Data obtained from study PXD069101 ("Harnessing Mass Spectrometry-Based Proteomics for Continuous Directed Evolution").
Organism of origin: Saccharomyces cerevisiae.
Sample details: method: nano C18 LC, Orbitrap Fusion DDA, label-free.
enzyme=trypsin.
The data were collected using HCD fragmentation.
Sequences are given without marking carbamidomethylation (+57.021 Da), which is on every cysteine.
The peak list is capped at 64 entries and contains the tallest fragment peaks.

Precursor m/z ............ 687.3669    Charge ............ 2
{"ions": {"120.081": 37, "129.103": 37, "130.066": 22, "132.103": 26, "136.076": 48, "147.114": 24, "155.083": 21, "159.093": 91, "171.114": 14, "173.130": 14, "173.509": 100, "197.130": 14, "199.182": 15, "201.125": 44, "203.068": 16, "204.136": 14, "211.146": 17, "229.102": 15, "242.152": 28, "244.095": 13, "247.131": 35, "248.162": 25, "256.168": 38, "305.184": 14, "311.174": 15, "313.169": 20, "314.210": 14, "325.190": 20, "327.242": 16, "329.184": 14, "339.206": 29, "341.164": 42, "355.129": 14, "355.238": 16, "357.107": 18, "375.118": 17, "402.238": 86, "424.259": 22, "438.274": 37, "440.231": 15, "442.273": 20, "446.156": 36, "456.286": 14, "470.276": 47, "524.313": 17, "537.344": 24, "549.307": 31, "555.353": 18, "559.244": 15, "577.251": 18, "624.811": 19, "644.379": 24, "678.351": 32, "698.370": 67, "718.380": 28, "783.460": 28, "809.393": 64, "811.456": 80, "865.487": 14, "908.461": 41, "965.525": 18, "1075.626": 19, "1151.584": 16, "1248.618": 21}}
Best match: VGVVSILEAGDSDI 99%
PTMs: none
Formula: C59H100N14O23
Precursor error: +7.8 ppm
Explained intensity: 16%
Bonds covered: 7 of 13
Protein: Large ribosomal subunit protein eL30 (RPL30, P14120)
Residues: 87-100
Protein's organism: Saccharomyces cerevisiae
Residues whose order the peaks leave open: V1-V3, L7-E8, A9-S12
Peak identities: a2 129.103, y1 132.103, y2 247.131, b3 256.168, a4 327.242, b4 355.238, b5-H2O 424.259, b5 442.273, b6-H2O 537.344, b6 555.353, y6-H2O 559.244, y6 577.251